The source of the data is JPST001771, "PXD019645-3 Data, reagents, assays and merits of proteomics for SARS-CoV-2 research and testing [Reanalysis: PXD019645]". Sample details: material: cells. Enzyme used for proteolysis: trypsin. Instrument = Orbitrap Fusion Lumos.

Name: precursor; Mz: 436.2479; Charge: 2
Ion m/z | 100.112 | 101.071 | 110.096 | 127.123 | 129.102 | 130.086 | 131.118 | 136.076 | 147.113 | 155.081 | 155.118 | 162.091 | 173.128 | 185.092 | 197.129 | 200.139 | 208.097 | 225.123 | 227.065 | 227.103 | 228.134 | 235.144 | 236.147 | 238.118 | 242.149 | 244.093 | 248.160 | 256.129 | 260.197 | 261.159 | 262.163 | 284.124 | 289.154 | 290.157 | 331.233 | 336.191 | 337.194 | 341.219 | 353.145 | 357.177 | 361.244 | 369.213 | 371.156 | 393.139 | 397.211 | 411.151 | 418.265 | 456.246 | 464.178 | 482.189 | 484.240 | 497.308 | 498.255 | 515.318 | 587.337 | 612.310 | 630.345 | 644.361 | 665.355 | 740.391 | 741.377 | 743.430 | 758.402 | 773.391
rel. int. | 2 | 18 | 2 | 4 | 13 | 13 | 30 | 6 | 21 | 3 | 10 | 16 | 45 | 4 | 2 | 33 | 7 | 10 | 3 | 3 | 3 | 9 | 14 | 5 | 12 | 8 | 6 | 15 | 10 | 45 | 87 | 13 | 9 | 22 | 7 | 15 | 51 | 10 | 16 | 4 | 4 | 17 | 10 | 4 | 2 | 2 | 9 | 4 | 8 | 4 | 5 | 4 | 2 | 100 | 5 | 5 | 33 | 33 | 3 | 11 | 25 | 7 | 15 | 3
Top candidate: LQDPSAIK
ID confidence: 0.99
Modifications: none | Chemical formula: C38H66N10O13 | Monoisotopic mass: 870.4811 Da | Cleavages seen: 7 of 7 | Precursor neutral mass: 870.481 Da | Residues whose order the peaks leave open: none
Peaks accounted for: 101.07 imm Q, 129.10 y1-H2O, 130.09 y1-NH3, 147.11 y1, 225.12 b2-NH3, 238.12 int(PSA-H2O), 242.15 b2, 256.13 int(PSA), 260.20 y2, 331.23 y3, 357.18 b3, 369.21 int(PSAI), 371.16 int(DPSA), 418.27 y4, 497.31 y5-H2O, 515.32 y5, 630.35 y6, 740.39 y7-H2O, 741.38 y7-NH3, 758.40 y7